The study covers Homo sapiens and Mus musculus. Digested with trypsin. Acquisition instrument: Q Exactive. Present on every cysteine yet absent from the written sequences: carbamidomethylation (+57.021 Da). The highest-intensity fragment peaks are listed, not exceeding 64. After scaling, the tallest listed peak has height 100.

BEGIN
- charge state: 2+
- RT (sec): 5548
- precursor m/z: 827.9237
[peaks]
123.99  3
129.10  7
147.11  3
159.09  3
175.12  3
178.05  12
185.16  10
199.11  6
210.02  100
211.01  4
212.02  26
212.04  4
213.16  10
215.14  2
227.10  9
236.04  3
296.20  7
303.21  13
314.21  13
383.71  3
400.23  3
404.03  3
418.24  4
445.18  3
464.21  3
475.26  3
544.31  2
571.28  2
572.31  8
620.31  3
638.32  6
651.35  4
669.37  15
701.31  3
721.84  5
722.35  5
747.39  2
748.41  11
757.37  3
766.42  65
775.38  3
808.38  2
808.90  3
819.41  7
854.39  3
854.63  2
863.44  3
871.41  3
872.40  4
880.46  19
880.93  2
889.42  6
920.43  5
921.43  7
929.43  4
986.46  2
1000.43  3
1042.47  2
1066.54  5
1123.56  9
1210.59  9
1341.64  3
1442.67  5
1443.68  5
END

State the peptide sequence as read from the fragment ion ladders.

A precursor at m/z 827.9237 with charge 2+ means a neutral mass of 1653.833 Da.

y-ion series, C-terminus onward, starting at 19.018 (water plus a proton):
y1 147.11: +128.09 = K
y2 303.21: +156.10 = R
y3 418.24: +115.03 = a mass that would fit D
y4 475.26: +57.02 = G
y5 572.31: +97.05 = P
y6 669.37: +97.06 = P
y7 766.42: +97.05 = P
y8 880.46: +114.04 = N
y9 1066.54: +186.08 = W
y10 1123.56: +57.02 = G
y11 1210.59: +87.03 = S
y12 1341.64: +131.05 = M
y13 1442.67: +101.03 = T
Gap between the last y ion and the whole peptide (MH+): 212.17 = possibly L/I + V

b series read N-terminus first; origin at a proton (1.007):
b2 213.16: +212.15 = possibly L/I + V
b3 314.21: +101.05 = T
b 775.38: +461.17 = a gap, left open
b 889.42: +114.04 = N
b 986.46: +97.04 = P

So far the sequence reads <gap 212.15>TMSGWNPPPG<gap 115.03>RK, with masses in place of the unread parts.

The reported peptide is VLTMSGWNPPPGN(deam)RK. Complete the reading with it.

The gap of 212.15 is VL, calculated 212.152.
The gap of 115.03 is N(deam), calculated 115.027.
Calculated mass 1653.830 Da; observed 1653.833 Da.

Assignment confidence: 95%
Identified fragments: y1-H2O at 129.10 | y1 at 147.11 | imm. W at 159.09 | a2 at 185.16 | b2 at 213.16 | int. LT at 215.14 | b3-H2O at 296.20 | y2 at 303.21 | b3 at 314.21 | y7^2 at 383.71 | y3-H2O at 400.23 | y3 at 418.24 | int. SGWN at 445.18 | int. PPPGN(deam) at 464.21 | y4 at 475.26 | b6-H2O at 571.28 | y5 at 572.31 | int. PPPGN(deam)R at 620.31 | y6 at 669.37 | y13^2 at 721.84 | y13^2 isotope at 722.35 | a7 at 747.39 | b7-H2O at 757.37 | y7 at 766.42 | b7 at 775.38 | prec-NH3^2 at 819.41 | y8-NH3 at 863.44 | b8-H2O at 871.41 | b8-NH3 at 872.40 | y8 at 880.46 | b8 at 889.42 | b9 at 986.46 | y9 at 1066.54 | y10 at 1123.56 | y11 at 1210.59 | y12 at 1341.64 | y13 at 1442.67 | y13 isotope at 1443.68